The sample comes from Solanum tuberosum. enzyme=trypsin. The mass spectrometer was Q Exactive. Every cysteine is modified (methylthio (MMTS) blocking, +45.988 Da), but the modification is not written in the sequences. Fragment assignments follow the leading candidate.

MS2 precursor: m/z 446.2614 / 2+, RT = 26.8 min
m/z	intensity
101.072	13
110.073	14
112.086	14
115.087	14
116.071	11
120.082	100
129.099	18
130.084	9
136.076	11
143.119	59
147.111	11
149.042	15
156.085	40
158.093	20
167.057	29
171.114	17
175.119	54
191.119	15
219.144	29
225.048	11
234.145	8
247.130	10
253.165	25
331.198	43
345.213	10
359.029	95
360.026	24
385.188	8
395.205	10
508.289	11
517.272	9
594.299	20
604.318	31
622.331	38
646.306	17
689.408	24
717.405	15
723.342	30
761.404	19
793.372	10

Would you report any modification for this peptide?
No.

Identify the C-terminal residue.
It is arginine (R).

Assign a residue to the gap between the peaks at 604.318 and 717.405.
The separation is 113.087, consistent with leucine or isoleucine (L/I) at residue mass 113.084.

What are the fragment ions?
175.119 y1
508.289 y4
622.331 y5
604.318 b5
717.405 b6
158.093 y1-NH3
761.404 y6-NH3
253.165 b2-NH3
689.408 a6
112.086 immonium R-NH3
136.076 immonium Y

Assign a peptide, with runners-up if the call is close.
{"LRNYGLR": "98%"}

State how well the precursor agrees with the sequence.
theoretical_mz=446.2616; error=-0.4 ppm.